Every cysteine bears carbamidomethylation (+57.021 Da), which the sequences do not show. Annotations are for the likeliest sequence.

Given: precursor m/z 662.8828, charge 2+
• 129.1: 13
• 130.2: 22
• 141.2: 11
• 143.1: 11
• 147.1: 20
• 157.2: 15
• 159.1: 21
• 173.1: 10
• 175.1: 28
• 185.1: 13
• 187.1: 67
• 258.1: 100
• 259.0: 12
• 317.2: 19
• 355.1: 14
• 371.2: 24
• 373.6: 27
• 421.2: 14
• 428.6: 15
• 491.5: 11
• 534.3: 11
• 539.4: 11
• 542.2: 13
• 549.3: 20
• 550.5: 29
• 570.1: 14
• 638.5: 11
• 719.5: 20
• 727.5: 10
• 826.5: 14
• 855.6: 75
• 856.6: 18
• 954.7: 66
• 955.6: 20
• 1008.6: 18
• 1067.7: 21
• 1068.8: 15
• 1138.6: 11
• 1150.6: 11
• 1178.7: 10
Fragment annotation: 147.1 -> y1; 317.2 -> y3; 855.6 -> y8; 428.6 -> y8^2; 954.7 -> y9; 1067.7 -> y10; 534.3 -> y10^2; 1138.6 -> y11; 570.1 -> y11^2; 187.1 -> b2; 258.1 -> b3; 371.2 -> b4; 1008.6 -> b10; 1178.7 -> b12; 129.1 -> y1-H2O; 130.2 -> y1-NH3; 159.1 -> a2; 856.6 -> y8 M+1; 955.6 -> y9 M+1; 1068.8 -> y10 M+1
Call: DAALVGLRPDGIK (0.99)
Mods: none
Elemental formula: C58H101N17O18
Calculated monoisotopic mass: 1323.7510 Da
Error: -0.0 ppm
Intensity explained: 65%
Bonds covered: 6 of 12
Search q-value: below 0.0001
Precursor neutral mass: 1323.751 Da

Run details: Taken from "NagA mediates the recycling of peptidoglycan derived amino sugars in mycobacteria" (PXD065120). The specimen is from Mycolicibacterium smegmatis. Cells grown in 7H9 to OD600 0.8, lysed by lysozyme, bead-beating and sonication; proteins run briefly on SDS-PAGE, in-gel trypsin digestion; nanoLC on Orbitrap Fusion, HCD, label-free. Sample details: material: whole cells; medium: Middlebrook 7H9; time: mid-exponential phase (OD600 0.8); genotype: wild type. Digestion protease: trypsin. Recorded on Orbitrap Fusion. MS2 resolution: low (0.5 m/z tolerance).